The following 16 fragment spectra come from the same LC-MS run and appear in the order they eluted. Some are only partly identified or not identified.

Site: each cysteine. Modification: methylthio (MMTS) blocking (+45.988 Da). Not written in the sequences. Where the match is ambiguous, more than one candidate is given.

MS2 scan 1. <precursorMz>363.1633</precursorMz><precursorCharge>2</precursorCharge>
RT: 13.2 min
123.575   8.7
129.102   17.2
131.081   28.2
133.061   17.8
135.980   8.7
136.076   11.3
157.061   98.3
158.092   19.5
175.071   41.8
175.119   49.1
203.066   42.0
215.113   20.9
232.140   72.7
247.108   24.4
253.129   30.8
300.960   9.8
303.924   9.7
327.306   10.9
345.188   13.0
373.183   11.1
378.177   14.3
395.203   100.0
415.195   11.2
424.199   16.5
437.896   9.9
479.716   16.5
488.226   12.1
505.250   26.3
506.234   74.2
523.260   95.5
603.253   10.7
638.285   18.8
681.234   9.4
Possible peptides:
1. SDFGSGR (0.55)
Peak assignments: y1-NH3 = 158.09, a2 = 175.07, y1 = 175.12, b2 = 203.07, y2-NH3 = 215.11, y2 = 232.14, y5-H2O^2 = 253.13, y5-H2O = 505.25, y5-NH3 = 506.23, y5 = 523.26, y6 = 638.29

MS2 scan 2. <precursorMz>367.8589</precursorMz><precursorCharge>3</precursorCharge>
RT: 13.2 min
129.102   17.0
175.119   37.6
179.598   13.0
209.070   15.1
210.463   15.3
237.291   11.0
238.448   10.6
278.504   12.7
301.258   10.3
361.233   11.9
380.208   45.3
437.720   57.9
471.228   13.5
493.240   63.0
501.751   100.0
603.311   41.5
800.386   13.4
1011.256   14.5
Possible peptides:
1. VQDRPTTER (0.95)
Formula: C44H76N16O17
Theoretical neutral mass: 1100.5574 Da
Precursor error: -2.3 ppm
Peak assignments: y1 = 175.12, y6^2 = 380.21, y7^2 = 437.72, y8-NH3^2 = 493.24, y8^2 = 501.75, y5 = 603.31

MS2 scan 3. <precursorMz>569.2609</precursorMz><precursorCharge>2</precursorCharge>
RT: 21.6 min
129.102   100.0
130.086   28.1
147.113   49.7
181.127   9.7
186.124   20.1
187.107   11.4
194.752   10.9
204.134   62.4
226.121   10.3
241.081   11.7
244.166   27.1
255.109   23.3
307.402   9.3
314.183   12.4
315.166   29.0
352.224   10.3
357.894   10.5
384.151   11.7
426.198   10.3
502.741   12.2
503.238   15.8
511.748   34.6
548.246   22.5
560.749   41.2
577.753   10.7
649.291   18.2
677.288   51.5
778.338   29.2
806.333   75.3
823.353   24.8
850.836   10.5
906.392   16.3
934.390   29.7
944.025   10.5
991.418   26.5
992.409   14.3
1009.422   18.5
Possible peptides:
1. DREFEEQGK (0.95)
Formula: C47H72N14O19
Theoretical neutral mass: 1136.5098 Da
Precursor error: -2.3 ppm
Peak assignments: y1-H2O = 129.10, y1-NH3 = 130.09, y1 = 147.11, y2-H2O = 186.12, y2-NH3 = 187.11, y2 = 204.13, b2-NH3 = 255.11, y3-H2O = 314.18, y3-NH3 = 315.17, b3-NH3 = 384.15, y8-H2O^2 = 502.74, y8-NH3^2 = 503.24, y8^2 = 511.75, b4 = 548.25, parent-NH3^2 = 560.75, a5 = 649.29, b5 = 677.29, a6 = 778.34, b6 = 806.33, a7 = 906.39, b7 = 934.39, b8 = 991.42

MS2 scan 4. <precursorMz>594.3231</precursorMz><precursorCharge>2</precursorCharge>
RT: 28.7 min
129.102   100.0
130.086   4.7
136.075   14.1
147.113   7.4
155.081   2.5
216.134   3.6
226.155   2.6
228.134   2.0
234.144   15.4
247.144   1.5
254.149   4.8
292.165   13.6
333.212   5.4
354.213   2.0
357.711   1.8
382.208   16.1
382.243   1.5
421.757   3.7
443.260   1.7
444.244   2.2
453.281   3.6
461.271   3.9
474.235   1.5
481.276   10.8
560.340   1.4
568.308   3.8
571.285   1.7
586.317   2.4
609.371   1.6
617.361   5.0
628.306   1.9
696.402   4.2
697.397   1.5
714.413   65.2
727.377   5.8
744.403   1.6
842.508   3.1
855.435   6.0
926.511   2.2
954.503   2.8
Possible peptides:
1. KLISEM[Oxidation]HVSK (0.40)
Peak assignments: y1-H2O = 129.10, y1-NH3 = 130.09, y1 = 147.11, y2-H2O = 216.13, y2 = 234.14, y3 = 333.21, b7 = 855.44, a8 = 926.51, b8 = 954.50

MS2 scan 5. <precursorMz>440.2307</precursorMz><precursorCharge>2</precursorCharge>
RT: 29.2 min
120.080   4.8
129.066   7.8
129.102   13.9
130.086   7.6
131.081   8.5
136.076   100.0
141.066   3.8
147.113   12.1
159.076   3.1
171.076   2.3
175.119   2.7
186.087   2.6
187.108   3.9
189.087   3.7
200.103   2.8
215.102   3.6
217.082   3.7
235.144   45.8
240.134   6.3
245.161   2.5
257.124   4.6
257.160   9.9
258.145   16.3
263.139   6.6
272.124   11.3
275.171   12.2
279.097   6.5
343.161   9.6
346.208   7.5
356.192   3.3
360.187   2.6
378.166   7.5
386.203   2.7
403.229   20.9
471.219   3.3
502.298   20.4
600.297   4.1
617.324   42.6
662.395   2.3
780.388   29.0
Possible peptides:
1. VYDVGAQK (0.99)
Formula: C39H62N10O13
Theoretical neutral mass: 878.4498 Da
Precursor error: -3.3 ppm
Peak assignments: GA internal = 129.07, y1-H2O = 129.10, y1-NH3 = 130.09, imm(Y) = 136.08, y1 = 147.11, DV-CO internal = 187.11, AQ internal = 200.10, DV internal = 215.10, a2 = 235.14, GAQ internal = 257.12, y2-H2O = 257.16, y2-NH3 = 258.15, b2 = 263.14, DVG internal = 272.12, y2 = 275.17, YD internal = 279.10, DVGA internal = 343.16, y3 = 346.21, VGAQ internal = 356.19, b3 = 378.17, y4-NH3 = 386.20, y4 = 403.23, y5 = 502.30, y6-NH3 = 600.30, y6 = 617.32, y7 = 780.39

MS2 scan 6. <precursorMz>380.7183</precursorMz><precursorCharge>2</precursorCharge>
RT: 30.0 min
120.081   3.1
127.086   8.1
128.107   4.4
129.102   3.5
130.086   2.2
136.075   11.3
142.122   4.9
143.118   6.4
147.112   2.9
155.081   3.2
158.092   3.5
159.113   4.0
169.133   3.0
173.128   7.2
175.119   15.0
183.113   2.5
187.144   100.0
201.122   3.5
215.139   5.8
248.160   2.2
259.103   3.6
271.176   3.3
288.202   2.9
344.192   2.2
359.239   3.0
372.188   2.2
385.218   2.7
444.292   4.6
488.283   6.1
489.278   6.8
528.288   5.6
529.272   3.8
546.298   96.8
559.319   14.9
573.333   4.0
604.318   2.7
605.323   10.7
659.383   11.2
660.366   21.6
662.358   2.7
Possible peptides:
1. TLGSNIR (0.85)
Formula: C31H57N11O11
Theoretical neutral mass: 759.4239 Da
Precursor error: -2.4 ppm
Peak assignments: y1-NH3 = 158.09, y1 = 175.12, a2 = 187.14, b2 = 215.14, GSN internal = 259.10, y2-NH3 = 271.18, y2 = 288.20, LGSN internal = 372.19, y3-NH3 = 385.22, y4 = 489.28, y5-H2O = 528.29, y5-NH3 = 529.27, y5 = 546.30, y6 = 659.38

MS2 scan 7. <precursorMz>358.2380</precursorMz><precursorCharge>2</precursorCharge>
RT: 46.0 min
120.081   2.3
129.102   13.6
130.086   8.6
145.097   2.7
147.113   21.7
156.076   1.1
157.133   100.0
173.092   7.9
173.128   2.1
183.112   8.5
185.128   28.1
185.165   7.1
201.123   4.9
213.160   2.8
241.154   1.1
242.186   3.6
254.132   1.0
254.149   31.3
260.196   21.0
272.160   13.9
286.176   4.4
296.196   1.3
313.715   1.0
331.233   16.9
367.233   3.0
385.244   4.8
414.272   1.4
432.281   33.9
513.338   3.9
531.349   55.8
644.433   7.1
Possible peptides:
1. ALVTALK (0.99)
Formula: C33H62N8O9
Theoretical neutral mass: 714.4640 Da
Precursor error: -3.5 ppm
Peak assignments: y1-H2O = 129.10, y1-NH3 = 130.09, TA-CO internal = 145.10, y1 = 147.11, a2 = 157.13, TA internal = 173.09, VT-CO internal = 173.13, VT-H2O internal = 183.11, b2 = 185.13, LV-CO internal = 185.17, VT internal = 201.12, LV internal = 213.16, y2-H2O = 242.19, VTA-H2O internal = 254.15, y2 = 260.20, VTA internal = 272.16, TAL internal = 286.18, y6-H2O^2 = 313.72, y3 = 331.23, b4-H2O = 367.23, b4 = 385.24, y4-H2O = 414.27, y4 = 432.28, y5-H2O = 513.34, y5 = 531.35, y6 = 644.43

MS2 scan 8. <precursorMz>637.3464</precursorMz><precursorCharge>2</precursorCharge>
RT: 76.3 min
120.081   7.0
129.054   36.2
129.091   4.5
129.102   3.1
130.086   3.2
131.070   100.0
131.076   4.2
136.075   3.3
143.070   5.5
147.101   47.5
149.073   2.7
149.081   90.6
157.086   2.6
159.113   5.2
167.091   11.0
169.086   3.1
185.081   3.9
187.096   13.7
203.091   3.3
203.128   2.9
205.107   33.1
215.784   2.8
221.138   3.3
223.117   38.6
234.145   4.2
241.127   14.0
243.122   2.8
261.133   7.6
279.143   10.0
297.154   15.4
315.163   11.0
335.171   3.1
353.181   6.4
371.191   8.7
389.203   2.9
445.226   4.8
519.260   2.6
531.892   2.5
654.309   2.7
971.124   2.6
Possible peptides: none found

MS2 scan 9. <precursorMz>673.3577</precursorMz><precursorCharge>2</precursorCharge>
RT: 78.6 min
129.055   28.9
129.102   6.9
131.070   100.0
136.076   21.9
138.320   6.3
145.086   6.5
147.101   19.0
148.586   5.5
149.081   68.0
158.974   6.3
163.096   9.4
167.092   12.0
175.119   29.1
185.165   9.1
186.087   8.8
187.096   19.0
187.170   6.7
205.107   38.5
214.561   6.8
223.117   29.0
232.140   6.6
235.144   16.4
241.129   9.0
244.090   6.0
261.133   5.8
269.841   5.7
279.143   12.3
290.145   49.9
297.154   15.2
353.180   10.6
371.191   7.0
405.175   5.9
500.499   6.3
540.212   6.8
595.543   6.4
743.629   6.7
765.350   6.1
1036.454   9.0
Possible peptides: none found

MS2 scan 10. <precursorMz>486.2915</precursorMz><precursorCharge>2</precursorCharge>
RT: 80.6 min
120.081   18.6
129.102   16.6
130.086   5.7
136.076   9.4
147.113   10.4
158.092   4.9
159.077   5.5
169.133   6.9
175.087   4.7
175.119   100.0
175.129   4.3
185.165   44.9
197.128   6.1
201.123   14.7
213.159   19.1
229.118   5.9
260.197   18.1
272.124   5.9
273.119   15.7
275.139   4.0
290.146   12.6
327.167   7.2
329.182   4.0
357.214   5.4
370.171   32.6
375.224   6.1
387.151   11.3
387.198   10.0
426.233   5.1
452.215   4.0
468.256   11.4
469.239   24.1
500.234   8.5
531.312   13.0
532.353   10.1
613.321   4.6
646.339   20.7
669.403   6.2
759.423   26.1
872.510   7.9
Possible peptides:
1. VLIDGVDIK (0.80)
2. VLLDGVDIK (0.15)
The I/L forms fit the peaks equally well.
Peak assignments (top candidate): y1-H2O = 129.10, y1-NH3 = 130.09, y1 = 147.11, a2 = 185.17, b2 = 213.16, y2 = 260.20, DGV internal = 272.12, y3-H2O = 357.21, y3 = 375.22, DGVD internal = 387.15, y5 = 531.31, y6 = 646.34, y7 = 759.42, y8 = 872.51

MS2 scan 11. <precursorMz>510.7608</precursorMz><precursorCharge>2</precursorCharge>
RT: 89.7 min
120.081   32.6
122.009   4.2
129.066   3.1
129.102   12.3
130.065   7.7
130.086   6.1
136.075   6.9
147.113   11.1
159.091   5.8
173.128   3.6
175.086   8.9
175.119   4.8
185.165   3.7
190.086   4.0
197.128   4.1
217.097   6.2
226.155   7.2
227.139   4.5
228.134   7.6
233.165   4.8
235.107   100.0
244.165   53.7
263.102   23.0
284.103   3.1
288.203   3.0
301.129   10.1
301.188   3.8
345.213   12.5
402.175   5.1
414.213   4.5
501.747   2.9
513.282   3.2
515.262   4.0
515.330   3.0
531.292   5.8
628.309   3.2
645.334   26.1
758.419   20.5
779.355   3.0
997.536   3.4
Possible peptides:
1. DFINWTPK (0.99)
Formula: C49H69N11O13
Theoretical neutral mass: 1019.5076 Da
Precursor error: -0.6 ppm
Peak assignments: imm(F) = 120.08, y1-H2O = 129.10, y1-NH3 = 130.09, y1 = 147.11, imm(W) = 159.09, y2-H2O = 226.16, y2-NH3 = 227.14, IN internal = 228.13, a2 = 235.11, y2 = 244.17, b2 = 263.10, NW internal = 301.13, y3 = 345.21, NWT internal = 402.18, INW internal = 414.21, y4-H2O = 513.28, INWT internal = 515.26, y4 = 531.29, y5-NH3 = 628.31, y5 = 645.33, y6 = 758.42

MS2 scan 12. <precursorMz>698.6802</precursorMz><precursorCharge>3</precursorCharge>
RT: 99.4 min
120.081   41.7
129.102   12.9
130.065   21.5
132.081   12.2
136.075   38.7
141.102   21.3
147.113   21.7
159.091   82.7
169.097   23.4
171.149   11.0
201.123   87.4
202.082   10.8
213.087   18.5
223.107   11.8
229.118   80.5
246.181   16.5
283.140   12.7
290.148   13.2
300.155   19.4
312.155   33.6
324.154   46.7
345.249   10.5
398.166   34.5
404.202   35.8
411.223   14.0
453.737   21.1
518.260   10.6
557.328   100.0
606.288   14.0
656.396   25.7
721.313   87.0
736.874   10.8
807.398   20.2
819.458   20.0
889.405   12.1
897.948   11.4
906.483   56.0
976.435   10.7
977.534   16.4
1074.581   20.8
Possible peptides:
1. DLAPPEPGQDPASYVPDVVK (0.99)
Formula: C94H144N22O32
Theoretical neutral mass: 2093.0317 Da
Precursor error: -6.2 ppm
Peak assignments: y1-H2O = 129.10, imm(Y) = 136.08, AP-CO internal = 141.10, y1 = 147.11, AP internal = 169.10, a2 = 201.12, DP internal = 213.09, b2 = 229.12, y2 = 246.18, PGQ internal = 283.14, b3 = 300.16, VPD internal = 312.16, PPE internal = 324.15, y3 = 345.25, PGQD internal = 398.17, VPDV internal = 411.22, PASYV internal = 518.26, y5 = 557.33, PPEPGQ internal = 606.29, y6 = 656.40, y7 = 819.46, y17^2 = 897.95, y8 = 906.48, y9 = 977.53, y10 = 1074.58

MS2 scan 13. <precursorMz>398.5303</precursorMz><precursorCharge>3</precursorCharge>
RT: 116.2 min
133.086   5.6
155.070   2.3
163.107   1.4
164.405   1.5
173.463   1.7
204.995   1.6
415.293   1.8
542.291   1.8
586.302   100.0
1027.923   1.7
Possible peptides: unidentified

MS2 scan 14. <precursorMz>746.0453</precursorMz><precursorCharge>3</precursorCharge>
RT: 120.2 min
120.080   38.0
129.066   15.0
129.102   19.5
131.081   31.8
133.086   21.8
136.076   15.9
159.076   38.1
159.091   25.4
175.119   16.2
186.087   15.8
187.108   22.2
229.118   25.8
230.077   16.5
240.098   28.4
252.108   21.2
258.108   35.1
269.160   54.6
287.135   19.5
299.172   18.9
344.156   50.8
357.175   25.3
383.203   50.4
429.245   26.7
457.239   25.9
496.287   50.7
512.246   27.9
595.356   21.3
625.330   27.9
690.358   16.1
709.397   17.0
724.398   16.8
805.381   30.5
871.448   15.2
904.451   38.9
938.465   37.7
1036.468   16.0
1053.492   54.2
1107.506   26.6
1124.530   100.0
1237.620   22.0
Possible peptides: unassigned

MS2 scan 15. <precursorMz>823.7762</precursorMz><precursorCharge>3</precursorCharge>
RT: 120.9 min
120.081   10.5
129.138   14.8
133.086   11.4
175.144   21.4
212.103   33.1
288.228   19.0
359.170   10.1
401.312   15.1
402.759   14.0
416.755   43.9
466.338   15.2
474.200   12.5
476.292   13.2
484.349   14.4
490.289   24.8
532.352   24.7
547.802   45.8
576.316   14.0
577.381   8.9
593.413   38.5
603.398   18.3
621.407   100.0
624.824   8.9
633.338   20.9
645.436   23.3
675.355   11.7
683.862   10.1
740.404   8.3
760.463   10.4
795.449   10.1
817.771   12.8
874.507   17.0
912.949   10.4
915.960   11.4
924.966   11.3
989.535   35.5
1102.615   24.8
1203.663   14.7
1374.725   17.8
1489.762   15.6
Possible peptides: unknown

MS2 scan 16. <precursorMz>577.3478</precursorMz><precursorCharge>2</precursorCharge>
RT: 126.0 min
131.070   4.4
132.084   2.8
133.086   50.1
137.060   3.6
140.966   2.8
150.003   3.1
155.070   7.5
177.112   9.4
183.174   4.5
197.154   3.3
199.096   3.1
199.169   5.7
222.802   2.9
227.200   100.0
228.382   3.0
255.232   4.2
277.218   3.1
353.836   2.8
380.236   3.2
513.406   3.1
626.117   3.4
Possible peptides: none found

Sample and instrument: Source organism: Marchantia polymorpha. Protease for the digest: trypsin. How were the spectra acquired? On Orbitrap Exploris 480, using HCD.